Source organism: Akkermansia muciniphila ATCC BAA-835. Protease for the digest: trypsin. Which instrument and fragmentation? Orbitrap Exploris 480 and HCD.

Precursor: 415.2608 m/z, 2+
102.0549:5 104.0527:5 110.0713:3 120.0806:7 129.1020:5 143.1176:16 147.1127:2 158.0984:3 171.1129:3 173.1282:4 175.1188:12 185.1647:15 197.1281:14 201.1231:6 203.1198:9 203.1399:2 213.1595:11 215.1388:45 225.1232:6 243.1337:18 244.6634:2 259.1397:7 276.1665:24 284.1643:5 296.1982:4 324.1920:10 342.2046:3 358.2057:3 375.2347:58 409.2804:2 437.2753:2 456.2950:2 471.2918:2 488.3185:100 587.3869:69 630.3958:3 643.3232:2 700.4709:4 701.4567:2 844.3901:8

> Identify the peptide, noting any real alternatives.
ELVLVTR [very strong, 99%]

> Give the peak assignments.
102.0549 → a1+
173.1282 → internal VT-CO
175.1188 → y1+
185.1647 → internal LV-CO
201.1231 → internal VT
213.1595 → internal LV
215.1388 → a2+
225.1232 → b2-H2O+
243.1337 → b2+
244.6634 → y4++
259.1397 → y2-NH3+
276.1665 → y2+
324.1920 → b3-H2O+
342.2046 → b3+
358.2057 → y3-NH3+
375.2347 → y3+
437.2753 → b4-H2O+
471.2918 → y4-NH3+
488.3185 → y4+
587.3869 → y5+
700.4709 → y6+

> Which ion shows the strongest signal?
The peak at m/z 488.3185 is assigned to y4+, which represents the last 4 residues (LVTR), charge 1+.

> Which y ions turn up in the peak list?
y1, y2, y3, y4, y5 and y6.

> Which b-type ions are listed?
b2 and b3.